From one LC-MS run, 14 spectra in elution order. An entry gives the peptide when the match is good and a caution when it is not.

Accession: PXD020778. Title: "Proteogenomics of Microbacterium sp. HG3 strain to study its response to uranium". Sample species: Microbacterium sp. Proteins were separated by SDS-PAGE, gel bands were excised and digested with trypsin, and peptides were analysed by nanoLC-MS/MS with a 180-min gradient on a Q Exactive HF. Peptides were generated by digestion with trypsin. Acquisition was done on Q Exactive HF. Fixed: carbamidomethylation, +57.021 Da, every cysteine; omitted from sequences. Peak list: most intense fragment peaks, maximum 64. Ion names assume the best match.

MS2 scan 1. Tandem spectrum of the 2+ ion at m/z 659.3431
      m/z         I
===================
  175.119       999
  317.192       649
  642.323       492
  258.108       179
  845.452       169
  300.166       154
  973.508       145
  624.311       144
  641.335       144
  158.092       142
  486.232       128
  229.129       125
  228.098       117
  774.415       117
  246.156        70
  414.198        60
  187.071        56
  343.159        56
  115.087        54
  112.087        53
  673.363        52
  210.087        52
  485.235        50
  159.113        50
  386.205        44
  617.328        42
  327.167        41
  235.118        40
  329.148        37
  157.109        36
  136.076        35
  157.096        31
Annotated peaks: imm. R-17 (112.087); y1-18 (157.109); y1-17 (158.092); y1 (175.119); b3-18 (228.098); y2-17 (229.129); y2 (246.156); y3-17 (300.166); y3 (317.192); b4-18 (327.167); internal-SVQA (386.205); y6 (673.363); y7 (774.415); y8 (845.452); y9 (973.508)
Top candidate: GTSVQATDQLAAR (prob. 0.99)
Mods: none
Matched intensity: 64%

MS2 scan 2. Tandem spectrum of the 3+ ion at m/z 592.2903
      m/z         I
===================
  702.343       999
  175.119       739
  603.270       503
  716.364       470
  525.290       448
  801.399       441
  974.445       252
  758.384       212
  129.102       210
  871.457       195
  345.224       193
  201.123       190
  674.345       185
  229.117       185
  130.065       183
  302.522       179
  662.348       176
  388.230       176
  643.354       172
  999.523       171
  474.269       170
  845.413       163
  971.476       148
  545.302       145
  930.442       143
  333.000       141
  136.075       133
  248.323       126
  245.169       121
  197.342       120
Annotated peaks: y1 (175.119); internal-VE-28 (201.123); internal-VE (229.117); y3 (345.224); y4 (474.269); y5 (545.302); b4 (603.270); a5 (674.345); b5 (702.343); y7 (716.364); b6 (801.399); y8 (845.413); b7 (930.442); y9 (974.445)
Top candidate: REWMVVEEGNAEAVR (prob. 0.99)
Mods: none
Matched intensity: 62%
Probable co-eluting peptide: TLLVRDDWLHHGVGR, 3+, precursor 591.99. Ions: y4 (388.230); y5 (525.290); y6 (662.348); b8 (999.523)

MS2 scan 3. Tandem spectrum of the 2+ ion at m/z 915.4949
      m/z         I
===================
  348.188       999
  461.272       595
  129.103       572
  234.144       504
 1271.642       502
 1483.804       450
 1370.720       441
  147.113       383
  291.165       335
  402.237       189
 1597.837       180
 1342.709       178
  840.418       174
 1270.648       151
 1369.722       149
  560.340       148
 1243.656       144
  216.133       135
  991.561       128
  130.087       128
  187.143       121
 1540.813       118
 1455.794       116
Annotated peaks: y1-18 (129.103); y1-17 (130.087); y1 (147.113); a2 (187.143); y2-18 (216.133); y2 (234.144); y3 (291.165); y4 (348.188); y5 (461.272); y6 (560.340); b7 (840.418); b11 (1270.648); b12 (1369.722); y15-18 (1597.837)
Top candidate: LTENPERPYAVVLGGSK (prob. 0.90)
Mods: none
Matched intensity: 67%

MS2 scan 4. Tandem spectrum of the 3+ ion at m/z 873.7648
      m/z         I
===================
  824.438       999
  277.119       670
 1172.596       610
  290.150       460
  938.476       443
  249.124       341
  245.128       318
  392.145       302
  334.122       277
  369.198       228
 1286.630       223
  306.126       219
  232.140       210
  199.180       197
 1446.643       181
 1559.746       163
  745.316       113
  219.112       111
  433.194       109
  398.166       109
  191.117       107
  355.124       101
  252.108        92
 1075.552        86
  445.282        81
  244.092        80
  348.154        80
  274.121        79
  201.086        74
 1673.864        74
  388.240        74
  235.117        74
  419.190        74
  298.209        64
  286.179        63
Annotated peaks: internal-AF-28 (191.117); internal-AF (219.112); y2 (232.140); internal-PH (235.117); internal-DGA (244.092); internal-FE-28 (249.124); internal-HN (252.108); internal-LC (274.121); internal-FE (277.119); b3 (290.150); internal-AIL (298.209); internal-AFE (348.154); y3 (369.198); internal-FED (392.145); b4 (419.190); b8-18 (745.316); y8 (824.438); y9 (938.476); y10 (1075.552); y11 (1172.596); y12 (1286.630); y13 (1446.643); y14 (1559.746)
Top candidate: AAFEDGATAILLCNPHNPTGTVHGR (prob. 0.90)
Mods: only the fixed ones
Matched intensity: 77%

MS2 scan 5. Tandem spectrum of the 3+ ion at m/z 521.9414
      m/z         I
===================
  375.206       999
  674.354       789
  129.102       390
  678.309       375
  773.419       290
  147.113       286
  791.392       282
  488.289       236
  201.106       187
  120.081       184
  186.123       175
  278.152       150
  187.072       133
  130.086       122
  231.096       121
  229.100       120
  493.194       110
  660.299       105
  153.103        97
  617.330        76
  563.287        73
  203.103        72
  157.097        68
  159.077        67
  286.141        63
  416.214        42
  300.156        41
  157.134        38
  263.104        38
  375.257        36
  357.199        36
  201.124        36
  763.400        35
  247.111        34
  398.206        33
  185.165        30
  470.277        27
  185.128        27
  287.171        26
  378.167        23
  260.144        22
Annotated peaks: imm. F (120.081); y1-18 (129.102); y1-17 (130.086); y1 (147.113); internal-VG (157.097); internal-GE-28 (159.077); b2 (186.123); internal-GE (187.072); internal-PM-28 (201.106); internal-TE-28 (203.103); internal-PM (229.100); internal-TE (231.096); y2-18 (260.144); internal-FD (263.104); y2 (278.152); internal-VGE (286.141); b3 (287.171); internal-GEL (300.156); y3 (375.206); internal-TEF (378.167); b4-18 (398.206); b4 (416.214); y4-18 (470.277); y4 (488.289); internal-TEFD (493.194); b5 (563.287); y5 (617.330); b6-18 (660.299); y6 (674.354); b6 (678.309); a7 (763.400); y7 (773.419); b7 (791.392)
Top candidate: GKTEFDIVGELPMK (prob. 0.99)
Mods: none
Matched intensity: 95%

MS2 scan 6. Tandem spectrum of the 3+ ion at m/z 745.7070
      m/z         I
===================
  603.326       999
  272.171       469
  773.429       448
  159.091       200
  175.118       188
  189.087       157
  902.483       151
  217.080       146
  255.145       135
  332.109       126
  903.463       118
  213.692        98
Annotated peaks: y1 (175.118); a2 (189.087); b2 (217.080); y2-17 (255.145); y2 (272.171); b3 (332.109); y5 (603.326); y7 (773.429); y8 (902.483)
Top candidate: SEDPIHVGPVSNTEGLPSFPR (prob. 0.90)
Mods: none
Matched intensity: 87%

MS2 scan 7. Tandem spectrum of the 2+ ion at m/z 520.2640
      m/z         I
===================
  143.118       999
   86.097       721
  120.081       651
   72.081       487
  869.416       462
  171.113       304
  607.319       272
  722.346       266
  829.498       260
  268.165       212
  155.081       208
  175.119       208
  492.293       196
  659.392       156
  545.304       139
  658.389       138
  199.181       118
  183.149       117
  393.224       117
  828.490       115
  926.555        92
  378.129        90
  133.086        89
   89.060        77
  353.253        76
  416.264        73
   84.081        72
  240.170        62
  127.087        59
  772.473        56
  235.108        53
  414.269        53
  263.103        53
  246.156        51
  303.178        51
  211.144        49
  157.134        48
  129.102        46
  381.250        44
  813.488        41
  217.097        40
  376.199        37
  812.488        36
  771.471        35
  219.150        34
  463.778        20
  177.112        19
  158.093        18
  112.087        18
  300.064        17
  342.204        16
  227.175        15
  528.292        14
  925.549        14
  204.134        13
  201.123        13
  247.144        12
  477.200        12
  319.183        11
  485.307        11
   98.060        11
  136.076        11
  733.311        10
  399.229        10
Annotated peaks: imm. V (72.081); imm. R-17 (112.087); imm. F (120.081); a2 (143.118); y1-17 (158.093); b2 (171.113); y1 (175.119); internal-VF-28 (219.150); internal-FD-28 (235.108); y2 (246.156); internal-VF (247.144); internal-FD (263.103); y3-17 (376.199); internal-FDD (378.129); y3 (393.224); internal-VFDD (477.200); y4 (492.293); y5 (607.319); y6 (722.346); y7 (869.416)
Top candidate: AVFDDVFAR (prob. 0.99)
Mods: none
Matched intensity: 55%
Probable co-eluting peptide: LPGLIELGAR, 2+, precursor 519.82. Ions: b2 (211.144); b3 (268.165); y3 (303.178); b4 (381.250); y4 (416.264); y5 (545.304); y6 (658.389); y7 (771.471); y8 (828.490); y9 (925.549)

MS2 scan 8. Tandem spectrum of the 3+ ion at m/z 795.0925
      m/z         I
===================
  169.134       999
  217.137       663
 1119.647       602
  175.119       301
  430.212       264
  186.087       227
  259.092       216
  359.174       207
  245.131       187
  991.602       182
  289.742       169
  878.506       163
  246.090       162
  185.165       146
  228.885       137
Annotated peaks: y1 (175.119); a2 (217.137); b2 (245.131); b3 (359.174); b4 (430.212)
Top candidate: LMNAITALLEEIRDEKAPAER (prob. 0.45); LMNAITALLEELRDEKAPAER (prob. 0.15)
Mass alone cannot separate the I and L versions.

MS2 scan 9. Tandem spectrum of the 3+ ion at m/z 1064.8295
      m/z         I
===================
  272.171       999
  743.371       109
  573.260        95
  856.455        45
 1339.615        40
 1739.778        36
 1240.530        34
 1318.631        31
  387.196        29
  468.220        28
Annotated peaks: y2 (272.171); y3 (387.196); b14^2+ (743.371)
Top candidate: KPHVSTSSDGVAYRDLNGNGVM(ox)DPYEDPR (prob. 0.60)

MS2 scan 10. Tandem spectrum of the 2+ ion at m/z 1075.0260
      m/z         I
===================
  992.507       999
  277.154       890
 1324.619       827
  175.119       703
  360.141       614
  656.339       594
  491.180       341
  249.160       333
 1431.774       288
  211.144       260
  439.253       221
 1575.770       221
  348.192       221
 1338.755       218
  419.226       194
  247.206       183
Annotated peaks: y1 (175.119); internal-PL (211.144); b3 (360.141); internal-IDPL (439.253); b4 (491.180); y6 (656.339); y10 (992.507)
Top candidate: (ac)-TTDMIDPLVEPPAAPPTADR (prob. 0.90)
Mods: acetylation on the N-terminus
Matched intensity: 53%

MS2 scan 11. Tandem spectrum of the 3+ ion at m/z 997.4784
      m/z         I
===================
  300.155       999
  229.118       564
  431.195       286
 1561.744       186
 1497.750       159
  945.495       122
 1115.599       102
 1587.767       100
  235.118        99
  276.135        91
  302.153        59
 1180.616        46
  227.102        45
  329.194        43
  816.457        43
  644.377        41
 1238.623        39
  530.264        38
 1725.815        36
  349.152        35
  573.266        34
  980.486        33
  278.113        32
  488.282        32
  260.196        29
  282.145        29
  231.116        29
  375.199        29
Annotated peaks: b2 (229.118); internal-MV (231.116); internal-PH (235.118); y2 (260.196); internal-FQ (276.135); internal-NY (278.113); b3-18 (282.145); b3 (300.155); internal-AMV (302.153); internal-NYA (349.152); b4 (431.195); b5 (530.264); y9 (980.486); y14-64 (1497.750); y14 (1561.744)
Top candidate: DIAMVFQNYALYPHM(ox)TVAENMGFALK (prob. 0.90)
Mods: oxidation on M15
Matched intensity: 79%

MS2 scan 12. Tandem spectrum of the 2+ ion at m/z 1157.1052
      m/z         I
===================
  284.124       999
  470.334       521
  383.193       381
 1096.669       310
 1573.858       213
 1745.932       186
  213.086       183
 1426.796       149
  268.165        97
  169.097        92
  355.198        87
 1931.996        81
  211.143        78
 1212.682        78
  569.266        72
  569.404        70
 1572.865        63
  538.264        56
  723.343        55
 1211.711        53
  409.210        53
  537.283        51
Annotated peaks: internal-PA (169.097); internal-PL (211.143); b2 (213.086); internal-PAV (268.165); b3 (284.124); a4 (355.198); b4 (383.193); y4 (470.334); b5 (569.266); y5 (569.404); b7-18 (723.343); y10 (1096.669); y11 (1211.711); y14 (1572.865)
Top candidate: DPAVWTAFDVDPLTTDVPLLK (prob. 0.90)
Mods: none
Matched intensity: 78%

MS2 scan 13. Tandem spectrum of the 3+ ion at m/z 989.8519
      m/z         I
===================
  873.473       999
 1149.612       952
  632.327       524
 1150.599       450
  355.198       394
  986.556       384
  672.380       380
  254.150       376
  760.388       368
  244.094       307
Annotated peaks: internal-QD (244.094); b3-18 (254.150); b4-18 (355.198); y5 (632.327); b7-18 (672.380); y6 (760.388); y7 (873.473); y8 (986.556); y9 (1149.612)
Top candidate: GTITLGFLPSWTDGLSTAYLLQDQLEK (prob. 0.60)

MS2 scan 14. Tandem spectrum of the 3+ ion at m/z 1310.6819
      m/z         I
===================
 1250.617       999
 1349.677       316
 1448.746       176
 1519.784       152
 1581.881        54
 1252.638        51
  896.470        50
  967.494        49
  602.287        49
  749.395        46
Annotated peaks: b6 (602.287); y7 (749.395); y8 (896.470); y9 (967.494); y12 (1250.617); y13 (1349.677); y14 (1448.746); y15 (1519.784)
Top candidate: TWGGVTPTTSLELADLILDQAEVAVVPGEAFGPSGYIR (prob. 0.30); TWGGVTPTTSLELADLILDQAEVAVVPGEAFGPSGYLR (prob. 0.30)
Mass alone cannot separate the I and L versions.